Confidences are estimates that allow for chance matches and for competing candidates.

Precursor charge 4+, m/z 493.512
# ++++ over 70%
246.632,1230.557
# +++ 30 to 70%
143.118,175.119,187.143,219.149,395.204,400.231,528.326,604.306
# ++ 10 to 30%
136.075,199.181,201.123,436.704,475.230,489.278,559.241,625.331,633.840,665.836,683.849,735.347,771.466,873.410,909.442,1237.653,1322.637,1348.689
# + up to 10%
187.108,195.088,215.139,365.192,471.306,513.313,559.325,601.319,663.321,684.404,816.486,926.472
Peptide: GLGHTGGTLDKLESIPGYR
Est. probability: 0.90
Not ruled out: none
PTMs: none
Explained intensity: 37%
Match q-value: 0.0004
Protein match: Thymidine phosphorylase (NEMVEDRAFT_v1g241446, A7RXX2)
Neutral mass: 1970.019 Da
Order taken from the database: G1-H4, T5-D10, K11-S14, G17-Y18
Labelled peaks: 136.08 (immonium Y), 143.12 (a(2)), 175.12 (y(1)), 246.63 (y(4)^2), 365.19 (b(4)), 395.20 (y(3)), 475.23 (y(4)-NH3), 663.32 (b(8)-H2O), 683.85 (b(14)^2), 909.44 (b(10)), 1348.69 (b(14)-H2O)

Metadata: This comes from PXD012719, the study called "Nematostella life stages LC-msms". Source organism: Nematostella vectensis. Protease used: trypsin. MS instrument: Q Exactive. Processing: isotope clusters collapsed and converted to charge 1; other peaks left as measured.